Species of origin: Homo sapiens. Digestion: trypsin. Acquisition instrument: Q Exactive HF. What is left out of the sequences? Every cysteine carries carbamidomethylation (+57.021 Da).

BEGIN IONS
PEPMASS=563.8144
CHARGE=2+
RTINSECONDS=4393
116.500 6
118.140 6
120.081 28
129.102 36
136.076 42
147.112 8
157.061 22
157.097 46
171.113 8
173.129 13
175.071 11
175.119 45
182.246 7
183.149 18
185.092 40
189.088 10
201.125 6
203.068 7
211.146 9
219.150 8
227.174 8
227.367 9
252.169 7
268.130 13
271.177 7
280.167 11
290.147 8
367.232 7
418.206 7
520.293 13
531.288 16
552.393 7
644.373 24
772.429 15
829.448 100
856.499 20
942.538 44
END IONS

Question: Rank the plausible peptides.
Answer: {"SPLGQLLQDR": 0.99}

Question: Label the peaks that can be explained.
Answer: 157.097 -> a2 | 171.113 -> int(LG) | 175.119 -> y1 | 183.149 -> int(PL-28) | 185.092 -> b2 | 211.146 -> int(PL) | 227.174 -> int(LL) | 280.167 -> b3-18 | 290.147 -> y2 | 418.206 -> y3 | 520.293 -> y9(2+) | 531.288 -> y4 | 644.373 -> y5 | 772.429 -> y6 | 829.448 -> y7 | 942.538 -> y8

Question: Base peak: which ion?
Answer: That's y7 at m/z 829.448, in other words the last 7 residues (GQLLQDR), charge 1+.

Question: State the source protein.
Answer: Monocarboxylate transporter 4 (SLC16A3, O15427), residues 164 to 173.

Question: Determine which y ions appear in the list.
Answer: y1, y2, y3, y4, y5, y6, y7, y8 and y9.

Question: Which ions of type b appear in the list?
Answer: b2.